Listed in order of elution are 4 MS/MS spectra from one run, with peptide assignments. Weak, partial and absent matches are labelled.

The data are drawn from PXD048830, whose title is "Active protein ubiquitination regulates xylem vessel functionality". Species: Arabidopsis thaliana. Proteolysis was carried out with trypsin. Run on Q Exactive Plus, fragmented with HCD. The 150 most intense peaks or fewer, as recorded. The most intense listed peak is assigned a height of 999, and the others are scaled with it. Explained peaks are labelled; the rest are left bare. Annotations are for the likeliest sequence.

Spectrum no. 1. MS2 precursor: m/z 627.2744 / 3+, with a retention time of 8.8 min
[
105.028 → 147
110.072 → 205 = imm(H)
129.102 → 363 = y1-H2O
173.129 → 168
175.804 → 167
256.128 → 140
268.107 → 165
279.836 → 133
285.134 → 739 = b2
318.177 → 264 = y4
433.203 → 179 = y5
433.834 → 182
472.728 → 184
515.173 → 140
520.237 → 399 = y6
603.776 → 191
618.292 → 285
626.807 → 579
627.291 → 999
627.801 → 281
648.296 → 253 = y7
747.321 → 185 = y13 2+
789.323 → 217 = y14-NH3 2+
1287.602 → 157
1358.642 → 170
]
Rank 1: FHTMNNDEK[GG]QSDGGGK selected as M+1 (90%)

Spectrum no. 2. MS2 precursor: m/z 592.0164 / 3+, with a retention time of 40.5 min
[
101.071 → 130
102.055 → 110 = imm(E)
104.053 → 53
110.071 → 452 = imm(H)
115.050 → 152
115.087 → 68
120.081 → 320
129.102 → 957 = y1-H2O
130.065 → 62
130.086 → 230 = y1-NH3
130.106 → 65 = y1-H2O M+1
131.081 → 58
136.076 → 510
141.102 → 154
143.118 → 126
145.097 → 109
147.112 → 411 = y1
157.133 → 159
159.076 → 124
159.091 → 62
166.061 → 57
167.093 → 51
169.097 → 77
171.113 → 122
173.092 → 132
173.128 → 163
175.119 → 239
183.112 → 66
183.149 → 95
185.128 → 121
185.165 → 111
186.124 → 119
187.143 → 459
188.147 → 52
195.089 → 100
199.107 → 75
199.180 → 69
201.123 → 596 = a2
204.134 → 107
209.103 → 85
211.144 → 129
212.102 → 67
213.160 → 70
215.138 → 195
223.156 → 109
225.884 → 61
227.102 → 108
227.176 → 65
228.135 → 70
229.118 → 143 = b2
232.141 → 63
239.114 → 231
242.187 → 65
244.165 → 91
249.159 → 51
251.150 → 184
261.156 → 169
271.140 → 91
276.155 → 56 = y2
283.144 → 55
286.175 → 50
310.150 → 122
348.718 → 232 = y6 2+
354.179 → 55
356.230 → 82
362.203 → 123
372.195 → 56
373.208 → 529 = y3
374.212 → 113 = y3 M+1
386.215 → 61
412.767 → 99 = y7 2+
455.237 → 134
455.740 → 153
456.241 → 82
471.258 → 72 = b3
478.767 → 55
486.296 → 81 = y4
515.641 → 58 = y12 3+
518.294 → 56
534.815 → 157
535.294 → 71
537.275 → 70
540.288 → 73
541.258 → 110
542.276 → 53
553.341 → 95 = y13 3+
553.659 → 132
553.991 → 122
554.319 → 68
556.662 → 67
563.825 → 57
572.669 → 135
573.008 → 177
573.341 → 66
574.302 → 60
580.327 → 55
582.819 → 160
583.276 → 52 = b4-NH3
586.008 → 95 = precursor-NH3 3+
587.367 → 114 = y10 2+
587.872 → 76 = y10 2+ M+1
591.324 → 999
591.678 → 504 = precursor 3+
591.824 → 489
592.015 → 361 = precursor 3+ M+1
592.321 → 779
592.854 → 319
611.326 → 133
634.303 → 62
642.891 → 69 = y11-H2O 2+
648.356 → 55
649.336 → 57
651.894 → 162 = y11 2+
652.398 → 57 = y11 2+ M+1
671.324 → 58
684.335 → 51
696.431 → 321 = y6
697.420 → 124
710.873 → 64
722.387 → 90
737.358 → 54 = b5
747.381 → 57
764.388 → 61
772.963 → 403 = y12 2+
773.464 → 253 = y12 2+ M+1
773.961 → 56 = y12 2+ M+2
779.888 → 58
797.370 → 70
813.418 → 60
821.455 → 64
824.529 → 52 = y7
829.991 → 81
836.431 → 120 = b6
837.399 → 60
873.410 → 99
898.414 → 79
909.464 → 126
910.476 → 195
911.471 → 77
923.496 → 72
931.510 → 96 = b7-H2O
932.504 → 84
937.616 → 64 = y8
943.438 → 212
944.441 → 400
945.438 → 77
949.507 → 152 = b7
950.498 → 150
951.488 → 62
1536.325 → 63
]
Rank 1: DLK[GG]EHVIKPIIPEK selected as M+1 (99%)

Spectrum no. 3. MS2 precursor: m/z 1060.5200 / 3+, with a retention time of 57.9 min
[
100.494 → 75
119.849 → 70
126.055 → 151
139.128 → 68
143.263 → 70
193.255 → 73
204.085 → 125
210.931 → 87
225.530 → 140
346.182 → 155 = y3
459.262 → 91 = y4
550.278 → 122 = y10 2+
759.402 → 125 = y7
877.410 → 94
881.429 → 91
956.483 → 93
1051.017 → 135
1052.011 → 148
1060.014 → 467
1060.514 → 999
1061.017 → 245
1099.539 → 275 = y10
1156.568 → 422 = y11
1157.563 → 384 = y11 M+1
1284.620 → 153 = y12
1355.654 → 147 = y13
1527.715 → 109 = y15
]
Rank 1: SQGYK[GG]ASTSEIGASAVTAAQGPQDTQALNGR selected as M+1 (60%); else other (40%)

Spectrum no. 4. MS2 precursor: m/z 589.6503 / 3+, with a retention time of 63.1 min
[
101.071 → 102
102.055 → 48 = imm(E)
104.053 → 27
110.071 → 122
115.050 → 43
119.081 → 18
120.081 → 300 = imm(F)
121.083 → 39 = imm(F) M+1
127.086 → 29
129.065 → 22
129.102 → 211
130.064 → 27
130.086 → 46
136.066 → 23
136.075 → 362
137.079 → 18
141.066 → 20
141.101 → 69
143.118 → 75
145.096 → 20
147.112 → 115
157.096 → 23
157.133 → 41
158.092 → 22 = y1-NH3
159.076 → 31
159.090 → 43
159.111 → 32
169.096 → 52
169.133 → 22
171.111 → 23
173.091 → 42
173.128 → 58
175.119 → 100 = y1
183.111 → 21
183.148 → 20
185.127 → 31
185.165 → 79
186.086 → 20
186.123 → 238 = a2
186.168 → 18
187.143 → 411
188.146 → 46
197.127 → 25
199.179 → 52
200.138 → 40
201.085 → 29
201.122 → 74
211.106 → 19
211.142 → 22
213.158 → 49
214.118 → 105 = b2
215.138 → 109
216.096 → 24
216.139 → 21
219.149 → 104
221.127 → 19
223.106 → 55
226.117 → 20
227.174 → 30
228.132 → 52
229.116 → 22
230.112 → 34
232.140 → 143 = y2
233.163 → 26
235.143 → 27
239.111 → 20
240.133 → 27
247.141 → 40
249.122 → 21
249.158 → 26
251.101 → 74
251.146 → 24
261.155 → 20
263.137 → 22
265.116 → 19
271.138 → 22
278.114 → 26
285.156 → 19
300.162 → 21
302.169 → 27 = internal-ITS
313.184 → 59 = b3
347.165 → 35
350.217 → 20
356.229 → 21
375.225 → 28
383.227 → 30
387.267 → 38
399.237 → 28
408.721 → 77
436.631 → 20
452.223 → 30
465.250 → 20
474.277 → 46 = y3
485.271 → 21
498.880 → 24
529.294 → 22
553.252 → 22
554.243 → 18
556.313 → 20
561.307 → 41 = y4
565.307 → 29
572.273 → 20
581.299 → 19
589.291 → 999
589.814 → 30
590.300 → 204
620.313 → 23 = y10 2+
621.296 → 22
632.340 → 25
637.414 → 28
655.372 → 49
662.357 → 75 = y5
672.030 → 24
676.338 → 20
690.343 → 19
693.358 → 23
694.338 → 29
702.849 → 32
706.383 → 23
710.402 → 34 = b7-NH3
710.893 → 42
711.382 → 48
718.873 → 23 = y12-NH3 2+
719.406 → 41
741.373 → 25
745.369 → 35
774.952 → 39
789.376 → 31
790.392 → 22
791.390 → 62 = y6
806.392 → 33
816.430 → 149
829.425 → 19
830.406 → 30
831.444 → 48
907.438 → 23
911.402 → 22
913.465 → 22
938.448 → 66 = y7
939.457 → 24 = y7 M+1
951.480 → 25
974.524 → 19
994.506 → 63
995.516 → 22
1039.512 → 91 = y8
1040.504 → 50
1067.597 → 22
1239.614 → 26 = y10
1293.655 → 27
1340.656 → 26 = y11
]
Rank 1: NVVITSLTFETSK[GG]GR selected as M+1 (99%)